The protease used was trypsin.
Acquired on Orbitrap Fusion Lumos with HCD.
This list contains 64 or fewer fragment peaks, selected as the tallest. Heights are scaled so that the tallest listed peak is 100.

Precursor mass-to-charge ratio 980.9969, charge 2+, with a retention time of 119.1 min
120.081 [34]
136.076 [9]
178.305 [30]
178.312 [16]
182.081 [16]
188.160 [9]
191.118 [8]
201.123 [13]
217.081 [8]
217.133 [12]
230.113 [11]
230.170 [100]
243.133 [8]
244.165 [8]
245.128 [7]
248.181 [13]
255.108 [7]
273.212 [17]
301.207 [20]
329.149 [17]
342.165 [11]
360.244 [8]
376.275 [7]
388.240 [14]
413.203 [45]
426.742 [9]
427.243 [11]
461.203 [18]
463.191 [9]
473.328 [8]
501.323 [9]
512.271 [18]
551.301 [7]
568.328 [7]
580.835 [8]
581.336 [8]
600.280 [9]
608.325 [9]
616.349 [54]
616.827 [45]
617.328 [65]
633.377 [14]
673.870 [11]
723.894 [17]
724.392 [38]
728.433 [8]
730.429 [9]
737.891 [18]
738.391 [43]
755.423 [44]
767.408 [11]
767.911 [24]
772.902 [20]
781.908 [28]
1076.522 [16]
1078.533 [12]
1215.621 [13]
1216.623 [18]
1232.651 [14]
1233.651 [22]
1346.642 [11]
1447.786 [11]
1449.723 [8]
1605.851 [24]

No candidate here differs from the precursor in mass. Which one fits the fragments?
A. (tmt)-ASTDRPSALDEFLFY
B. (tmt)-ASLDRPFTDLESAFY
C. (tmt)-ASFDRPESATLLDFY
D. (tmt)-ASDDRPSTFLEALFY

Option B, (tmt)-ASLDRPFTDLESAFY. The b and y ions that match come to 4 for A, 9 for B, 4 for C and 4 for D.

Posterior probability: 99%
Peak assignments: y1 (182.081), y2 (329.149), b1 (301.207), b2 (388.240), b3 (501.323), b4 (616.349), b9 (1232.651), b9(2+) (616.827), b11(2+) (737.891), b5-17 (755.423), b9-17 (1215.621), a1 (273.212), a2 (360.244), a3 (473.328), PFTD internal (461.203), imm. F (120.081), imm. Y (136.076), intact tag (230.170), b9(2+) 13C (617.328), b9-17 13C (1216.623)